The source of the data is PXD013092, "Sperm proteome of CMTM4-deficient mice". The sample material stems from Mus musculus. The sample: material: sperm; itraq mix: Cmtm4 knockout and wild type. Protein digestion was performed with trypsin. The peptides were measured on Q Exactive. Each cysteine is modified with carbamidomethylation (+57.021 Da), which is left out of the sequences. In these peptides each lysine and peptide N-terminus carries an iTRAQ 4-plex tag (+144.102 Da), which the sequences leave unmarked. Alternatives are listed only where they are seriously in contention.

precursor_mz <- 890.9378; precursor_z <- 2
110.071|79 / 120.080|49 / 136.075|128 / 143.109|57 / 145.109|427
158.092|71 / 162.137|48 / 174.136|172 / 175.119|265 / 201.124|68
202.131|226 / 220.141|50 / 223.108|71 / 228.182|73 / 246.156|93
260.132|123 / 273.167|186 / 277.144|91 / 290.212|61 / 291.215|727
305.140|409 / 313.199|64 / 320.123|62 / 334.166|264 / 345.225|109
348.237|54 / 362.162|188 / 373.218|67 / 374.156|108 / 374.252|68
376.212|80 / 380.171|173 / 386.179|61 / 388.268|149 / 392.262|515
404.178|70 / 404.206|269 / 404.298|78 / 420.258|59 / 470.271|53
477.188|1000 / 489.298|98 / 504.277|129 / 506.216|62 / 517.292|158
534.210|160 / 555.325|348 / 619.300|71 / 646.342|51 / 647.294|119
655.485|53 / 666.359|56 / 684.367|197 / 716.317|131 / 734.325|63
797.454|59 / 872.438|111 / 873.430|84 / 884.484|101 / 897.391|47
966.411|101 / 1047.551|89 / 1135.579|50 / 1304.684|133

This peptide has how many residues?
Residue count: 13.

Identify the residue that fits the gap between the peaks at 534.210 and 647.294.
For a gap of 113.084, the match is leucine or isoleucine (L/I), with residue mass 113.084.

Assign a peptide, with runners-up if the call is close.
1. GCN[+0.9840]GLSYSLEYTK (prob. 0.99)

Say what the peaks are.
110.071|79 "?" / 120.080|49 "?" / 136.075|128 "imm(Y)" / 143.109|57 "?" / 145.109|427 "cleaved tag"
158.092|71 "?" / 162.137|48 "?" / 174.136|172 "a1" / 175.119|265 "?" / 201.124|68 "internal LS"
202.131|226 "b1" / 220.141|50 "?" / 223.108|71 "?" / 228.182|73 "?" / 246.156|93 "?"
260.132|123 "?" / 273.167|186 "?" / 277.144|91 "?" / 290.212|61 "?" / 291.215|727 "y1"
305.140|409 "?" / 313.199|64 "?" / 320.123|62 "?" / 334.166|264 "a2" / 345.225|109 "?"
348.237|54 "?" / 362.162|188 "b2" / 373.218|67 "?" / 374.156|108 "?" / 374.252|68 "y2-H2O"
376.212|80 "?" / 380.171|173 "?" / 386.179|61 "?" / 388.268|149 "?" / 392.262|515 "y2"
404.178|70 "?" / 404.206|269 "?" / 404.298|78 "?" / 420.258|59 "?" / 470.271|53 "?"
477.188|1000 "b3" / 489.298|98 "?" / 504.277|129 "?" / 506.216|62 "a4" / 517.292|158 "?"
534.210|160 "b4" / 555.325|348 "y3" / 619.300|71 "a5" / 646.342|51 "?" / 647.294|119 "b5"
655.485|53 "?" / 666.359|56 "y4-H2O" / 684.367|197 "y4" / 716.317|131 "b6-H2O" / 734.325|63 "b6"
797.454|59 "y5" / 872.438|111 "?" / 873.430|84 "?" / 884.484|101 "y6" / 897.391|47 "b7"
966.411|101 "b8-H2O" / 1047.551|89 "y7" / 1135.579|50 "?" / 1304.684|133 "y10"

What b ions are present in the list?
b1, b2, b3, b4, b5, b6 and b7.

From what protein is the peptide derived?
Iron-sulfur cluster assembly 1 homolog, mitochondrial (Isca1, Q9D924), residues 56 to 68; number of other genes with the same peptide: 1.